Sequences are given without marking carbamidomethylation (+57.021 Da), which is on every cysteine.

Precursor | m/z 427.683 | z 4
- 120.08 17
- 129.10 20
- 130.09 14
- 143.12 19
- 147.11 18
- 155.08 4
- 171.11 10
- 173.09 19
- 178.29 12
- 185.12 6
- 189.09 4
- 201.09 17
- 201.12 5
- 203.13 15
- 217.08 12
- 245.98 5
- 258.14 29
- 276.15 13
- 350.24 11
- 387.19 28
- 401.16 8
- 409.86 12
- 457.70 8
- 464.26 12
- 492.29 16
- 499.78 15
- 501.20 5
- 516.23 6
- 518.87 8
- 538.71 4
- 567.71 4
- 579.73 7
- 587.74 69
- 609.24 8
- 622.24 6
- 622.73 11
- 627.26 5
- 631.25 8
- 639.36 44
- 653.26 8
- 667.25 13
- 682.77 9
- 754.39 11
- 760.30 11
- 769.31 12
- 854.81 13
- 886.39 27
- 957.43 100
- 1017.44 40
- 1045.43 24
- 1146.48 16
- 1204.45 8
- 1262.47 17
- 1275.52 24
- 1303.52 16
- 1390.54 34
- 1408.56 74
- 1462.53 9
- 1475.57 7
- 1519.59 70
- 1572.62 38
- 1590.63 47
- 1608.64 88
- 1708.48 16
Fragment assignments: none made
Top candidate: unknown

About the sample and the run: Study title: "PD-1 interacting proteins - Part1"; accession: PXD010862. The origin of the sample is Mus musculus. Recorded for this sample: material: CD4+ effector T cells; extract: Strep-Tactin affinity purification of PD-1 complexes. Digestion was done with trypsin. The experiment used Orbitrap Fusion Lumos as its mass spectrometer. Charge deconvolution was applied to those fragments whose charge was readable.